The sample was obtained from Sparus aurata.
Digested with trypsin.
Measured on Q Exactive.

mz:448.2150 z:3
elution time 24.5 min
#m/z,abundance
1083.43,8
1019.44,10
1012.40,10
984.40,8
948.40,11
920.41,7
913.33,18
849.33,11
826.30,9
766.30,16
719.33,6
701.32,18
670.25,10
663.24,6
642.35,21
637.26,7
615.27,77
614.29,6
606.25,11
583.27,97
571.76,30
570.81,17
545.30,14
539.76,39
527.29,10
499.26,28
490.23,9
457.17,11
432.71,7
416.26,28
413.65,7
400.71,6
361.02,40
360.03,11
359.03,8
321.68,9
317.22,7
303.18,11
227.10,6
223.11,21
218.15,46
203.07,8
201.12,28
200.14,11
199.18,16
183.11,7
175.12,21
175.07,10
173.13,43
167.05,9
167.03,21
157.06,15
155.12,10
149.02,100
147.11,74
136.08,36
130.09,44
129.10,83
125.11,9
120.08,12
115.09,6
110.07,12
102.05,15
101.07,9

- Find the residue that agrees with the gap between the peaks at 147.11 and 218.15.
  Subtraction gives 71.04, which matches the residue mass of alanine (A) (71.04).

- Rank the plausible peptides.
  {"LSYDRDEM(ox)VAK": "99%"}

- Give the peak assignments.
    102.05 Imm-E
  129.10 y1-18
  130.09 y1-17
  136.08 Imm-Y
  147.11 y1
  173.13 a2
  183.11 b2-18
  200.14 y2-18
  201.12 b2
  218.15 y2
  317.22 y3
  400.71 y7-64^2+
  432.71 y7^2+
  490.23 y8^2+
  539.76 y9-64^2+
  571.76 y9^2+
  583.27 y10-64^2+
  615.27 y10^2+

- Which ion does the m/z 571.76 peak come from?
  The ion y9^2+ gives the peak at m/z 571.76; it corresponds to the last 9 residues (YDRDEMVAK), charge 2+.

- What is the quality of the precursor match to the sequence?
  m/z calculated: 448.2151. Resulting error: -0.2 ppm.

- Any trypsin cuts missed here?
  missed=1; after R5.

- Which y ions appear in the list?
  y1, y2, y3, y7, y8, y9 and y10.